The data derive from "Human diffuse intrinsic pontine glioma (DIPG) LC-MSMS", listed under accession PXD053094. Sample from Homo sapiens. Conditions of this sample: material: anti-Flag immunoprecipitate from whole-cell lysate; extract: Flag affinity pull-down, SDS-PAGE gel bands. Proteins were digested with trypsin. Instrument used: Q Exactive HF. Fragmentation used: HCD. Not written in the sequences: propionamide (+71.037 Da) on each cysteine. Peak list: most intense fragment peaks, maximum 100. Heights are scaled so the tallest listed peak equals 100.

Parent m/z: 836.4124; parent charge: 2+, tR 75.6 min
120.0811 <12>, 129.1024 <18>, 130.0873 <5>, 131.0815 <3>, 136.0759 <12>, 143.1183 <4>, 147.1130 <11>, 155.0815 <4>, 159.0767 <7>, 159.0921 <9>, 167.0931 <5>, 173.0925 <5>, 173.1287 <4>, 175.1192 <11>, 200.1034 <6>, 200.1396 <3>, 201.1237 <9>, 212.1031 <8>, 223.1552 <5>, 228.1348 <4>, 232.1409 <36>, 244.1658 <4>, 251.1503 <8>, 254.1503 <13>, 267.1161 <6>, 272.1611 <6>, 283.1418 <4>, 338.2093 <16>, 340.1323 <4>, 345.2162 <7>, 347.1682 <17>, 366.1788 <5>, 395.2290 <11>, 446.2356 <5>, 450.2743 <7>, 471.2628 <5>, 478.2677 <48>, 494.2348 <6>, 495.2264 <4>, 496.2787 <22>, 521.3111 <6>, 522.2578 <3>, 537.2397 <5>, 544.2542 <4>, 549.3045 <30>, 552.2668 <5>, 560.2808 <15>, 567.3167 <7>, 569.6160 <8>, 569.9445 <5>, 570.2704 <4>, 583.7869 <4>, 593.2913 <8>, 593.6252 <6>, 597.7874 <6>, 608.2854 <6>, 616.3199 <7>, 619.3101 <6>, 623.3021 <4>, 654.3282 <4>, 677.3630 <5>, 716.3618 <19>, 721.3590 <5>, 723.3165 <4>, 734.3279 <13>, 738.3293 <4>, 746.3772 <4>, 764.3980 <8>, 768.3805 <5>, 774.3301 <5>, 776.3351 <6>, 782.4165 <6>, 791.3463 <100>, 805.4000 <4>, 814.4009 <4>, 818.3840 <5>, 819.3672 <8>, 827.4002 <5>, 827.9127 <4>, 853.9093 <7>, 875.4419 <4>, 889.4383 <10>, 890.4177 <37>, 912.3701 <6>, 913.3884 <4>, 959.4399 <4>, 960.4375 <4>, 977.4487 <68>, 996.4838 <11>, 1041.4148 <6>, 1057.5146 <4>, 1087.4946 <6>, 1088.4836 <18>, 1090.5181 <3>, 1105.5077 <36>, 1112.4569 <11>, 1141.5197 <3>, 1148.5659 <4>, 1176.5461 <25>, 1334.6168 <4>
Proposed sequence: [-18.0106]-EILGTAQSVGCNVDGR
Confidence: moderate
Competing matches: nothing close
Neutral mass: 1670.810 Da
Assigned peaks: int GT-CO = 131.0815; int TA-H2O = 155.0815; int GT = 159.0767; int TA = 173.0925; y1 = 175.1192; int AQ = 200.1034; y2 = 232.1409; int LGT-H2O = 254.1503; int LGT = 272.1611; b3 = 338.2093; y3 = 347.1682; b4 = 395.2290; y4 = 446.2356; b5-H2O = 478.2677; b5 = 496.2787; y10-H2O^2 = 544.2542; b6-H2O = 549.3045; y5 = 560.2808; b6 = 567.3167; b7-H2O = 677.3630; y6 = 734.3279; b8-H2O = 764.3980; y7 = 791.3463; precursor-H2O^2 = 827.4002; y8 = 890.4177; y9-H2O = 959.4399; y9-H2O iso1 = 960.4375; y9 = 977.4487; y10-H2O = 1087.4946; y10-NH3 = 1088.4836; y10 = 1105.5077; y11 = 1176.5461; y13 = 1334.6168